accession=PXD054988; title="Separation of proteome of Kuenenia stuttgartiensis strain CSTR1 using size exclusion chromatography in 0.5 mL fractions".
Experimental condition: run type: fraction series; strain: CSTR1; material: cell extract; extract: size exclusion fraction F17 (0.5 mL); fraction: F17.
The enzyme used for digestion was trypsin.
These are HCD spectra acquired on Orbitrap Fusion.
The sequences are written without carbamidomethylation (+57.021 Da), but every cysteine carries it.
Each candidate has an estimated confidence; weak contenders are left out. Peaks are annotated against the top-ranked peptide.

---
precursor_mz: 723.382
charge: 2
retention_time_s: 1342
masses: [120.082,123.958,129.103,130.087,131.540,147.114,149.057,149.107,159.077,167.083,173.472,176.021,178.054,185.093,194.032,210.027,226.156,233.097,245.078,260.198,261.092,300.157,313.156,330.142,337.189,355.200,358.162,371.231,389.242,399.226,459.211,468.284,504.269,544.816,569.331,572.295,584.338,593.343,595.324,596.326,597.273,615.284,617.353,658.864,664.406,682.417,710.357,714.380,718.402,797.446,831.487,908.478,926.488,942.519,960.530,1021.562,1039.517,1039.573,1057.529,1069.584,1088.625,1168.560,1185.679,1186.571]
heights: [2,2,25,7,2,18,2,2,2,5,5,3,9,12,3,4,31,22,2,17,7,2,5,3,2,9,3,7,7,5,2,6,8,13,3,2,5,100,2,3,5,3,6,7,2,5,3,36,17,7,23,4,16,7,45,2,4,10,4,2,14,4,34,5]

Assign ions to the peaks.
[(147.114, "y(1)+"), (260.198, "y(2)+"), (389.242, "y(3)+"), (504.269, "y(4)+"), (617.353, "y(5)+"), (718.402, "y(6)+"), (831.487, "y(7)+"), (960.530, "y(8)+"), (1088.625, "y(9)+"), (544.816, "y(9)++"), (1185.679, "y(10)+"), (593.343, "y(10)++"), (658.864, "y(11)++"), (261.092, "b(2)+"), (615.284, "b(5)+"), (1057.529, "b(9)+"), (1186.571, "b(10)+"), (129.103, "y(1)-H2O+"), (130.087, "y(1)-NH3+"), (371.231, "y(3)-H2O+"), (942.519, "y(8)-H2O+"), (584.338, "y(10)-H2O++"), (597.273, "b(5)-H2O+"), (710.357, "b(6)-H2O+"), (1039.517, "b(9)-H2O+"), (1168.560, "b(10)-H2O+"), (233.097, "a(2)+"), (714.380, "precursor-H2O++"), (226.156, "int. PK"), (245.078, "int. DE"), (337.189, "int. PKE-H2O"), (355.200, "int. PKE"), (358.162, "int. IDE"), (459.211, "int. TIDE"), (468.284, "int. PKEL"), (569.331, "int. PKELT"), (682.417, "int. PKELTI")]

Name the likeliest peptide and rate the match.
EMPKELTIDEIK (prob. 99%)

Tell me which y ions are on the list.
y1, y2, y3, y4, y5, y6, y7, y8, y9, y10 and y11.

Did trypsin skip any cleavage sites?
missed=1; after K4.

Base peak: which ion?
The signal at m/z 593.343 is annotated y(10)++: the last 10 residues (PKELTIDEIK), charge 2+.